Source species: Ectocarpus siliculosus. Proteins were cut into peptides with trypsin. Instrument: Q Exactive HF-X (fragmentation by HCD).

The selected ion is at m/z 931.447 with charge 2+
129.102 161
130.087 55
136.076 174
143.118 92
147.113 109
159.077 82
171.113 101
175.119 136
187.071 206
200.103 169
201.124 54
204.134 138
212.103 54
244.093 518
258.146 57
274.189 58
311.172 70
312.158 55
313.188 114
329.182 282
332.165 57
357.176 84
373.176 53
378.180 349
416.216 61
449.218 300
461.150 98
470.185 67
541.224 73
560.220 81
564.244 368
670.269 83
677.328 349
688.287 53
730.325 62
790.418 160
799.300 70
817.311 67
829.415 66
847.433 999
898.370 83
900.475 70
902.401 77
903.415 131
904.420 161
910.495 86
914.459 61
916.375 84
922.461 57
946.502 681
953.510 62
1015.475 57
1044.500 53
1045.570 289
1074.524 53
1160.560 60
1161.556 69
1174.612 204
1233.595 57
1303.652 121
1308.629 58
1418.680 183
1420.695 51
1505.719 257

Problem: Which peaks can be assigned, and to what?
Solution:
y1 147.113
y2 204.134
y3 378.180
y4 449.218
y5 564.244
y6 677.328
y7 790.418
y8 847.433
y9 946.502
y10 1045.570
y11 1174.612
y12 1303.652
y13 1418.680
y14 1505.719
b2 187.071
b3 244.093
b4 357.176
y1-H2O 129.102
y1-NH3 130.087
y8-H2O 829.415
b6-H2O 541.224
b7-H2O 670.269
b9-H2O 898.370
a2 159.077
a4 329.182
int GL-CO 143.118
int GL 171.113
int LS 201.124
int GLS 258.146
int SDEE 461.150

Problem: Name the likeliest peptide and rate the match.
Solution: GEGLSDEEVVGLLDAC[+71.0371]GK, 90%